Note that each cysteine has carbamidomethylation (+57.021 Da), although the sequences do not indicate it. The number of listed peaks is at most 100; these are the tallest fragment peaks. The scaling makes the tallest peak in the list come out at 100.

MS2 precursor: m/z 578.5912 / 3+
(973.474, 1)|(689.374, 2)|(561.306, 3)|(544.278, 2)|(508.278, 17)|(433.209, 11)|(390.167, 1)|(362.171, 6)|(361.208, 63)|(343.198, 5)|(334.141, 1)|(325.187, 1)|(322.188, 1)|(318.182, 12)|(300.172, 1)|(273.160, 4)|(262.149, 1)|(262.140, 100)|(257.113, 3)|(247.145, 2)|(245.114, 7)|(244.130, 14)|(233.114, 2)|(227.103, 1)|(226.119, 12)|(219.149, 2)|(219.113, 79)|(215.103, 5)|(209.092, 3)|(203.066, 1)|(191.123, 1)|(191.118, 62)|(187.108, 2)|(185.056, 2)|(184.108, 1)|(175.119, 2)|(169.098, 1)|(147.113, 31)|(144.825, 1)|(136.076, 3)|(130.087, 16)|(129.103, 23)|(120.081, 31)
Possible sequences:
1) DDFNSGYRDDFLGGR (weak, 60%)
2) EYNSTGDYRSEAVDK (very weak, 5%)
3) none of these (very weak, 35%)
The evidence is split between these peptides.
Matched peaks, taking the likeliest candidate:
| m/z | ion |
|---|---|
| 120.081 | imm(F) |
| 136.076 | imm(Y) |
| 175.119 | y1 |
| 203.066 | a2 |

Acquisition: Taxonomy: Mus musculus. Experimental condition: strain: C57BL/6J; material: isolated lung alveolar type 2 cells; genotype: Sftpc I73T knock-in with Emc3 deletion in AT2 cells (I73T/CreERT;Emc3 flox/flox). Cleaved with trypsin. Data were collected with HCD fragmentation on Q Exactive HF.